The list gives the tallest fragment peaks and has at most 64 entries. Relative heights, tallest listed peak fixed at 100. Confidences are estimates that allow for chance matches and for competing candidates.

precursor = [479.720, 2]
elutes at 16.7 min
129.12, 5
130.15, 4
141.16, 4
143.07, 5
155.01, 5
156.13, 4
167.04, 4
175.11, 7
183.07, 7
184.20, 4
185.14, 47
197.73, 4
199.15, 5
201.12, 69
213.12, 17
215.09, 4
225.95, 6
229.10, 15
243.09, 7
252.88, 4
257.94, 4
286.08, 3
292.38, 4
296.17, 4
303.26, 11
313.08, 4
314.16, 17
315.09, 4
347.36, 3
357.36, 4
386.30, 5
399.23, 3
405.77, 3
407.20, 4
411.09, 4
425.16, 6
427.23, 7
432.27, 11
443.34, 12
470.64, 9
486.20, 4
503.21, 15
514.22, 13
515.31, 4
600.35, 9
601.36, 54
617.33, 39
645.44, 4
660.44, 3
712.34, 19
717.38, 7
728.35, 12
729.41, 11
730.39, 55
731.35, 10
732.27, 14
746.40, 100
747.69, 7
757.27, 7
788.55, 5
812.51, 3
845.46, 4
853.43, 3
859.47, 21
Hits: {"DLESAEER(+10.01)": "very strong"}
Theoretical neutral mass: 957.4279 Da; Explained intensity: 48%; Backbone bonds with an ion: 6 of 7; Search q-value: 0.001; Source protein: 26S proteasome non-ATPase regulatory subunit 3 (PSMD3, O43242); Residues: 504-511; Organism: Homo sapiens; Observed mass: 957.425 Da; Order not fixed by the main ion series: D1-L2
Interpreted peaks: 185.14: y_1 | 201.12: a_2 | 229.10: b_2 | 296.17: y_2-18 | 314.16: y_2 | 427.23: b_4-18 | 443.34: y_3 | 470.64: parent-18^2 | 514.22: y_4 | 515.31: y_4 iso1 | 601.36: y_5 | 617.33: a_6 | 712.34: y_6-18 | 730.39: y_6 | 731.35: y_6 iso1

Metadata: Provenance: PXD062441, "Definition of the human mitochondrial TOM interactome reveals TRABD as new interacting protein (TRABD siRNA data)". Taxonomy: Homo sapiens. Recorded for this sample: strain: HEK293 Flp-In T-REx; material: whole cell lysate; medium: SILAC DMEM high glucose with 10% dialyzed FBS; time: 72 h after siRNA transfection; silac mix: TRABD siRNA versus non-targeting siRNA. Digestion enzyme: trypsin. The instrument in this experiment was Orbitrap Ascend; ions were fragmented by HCD. MS2 resolution: low (0.5 m/z tolerance).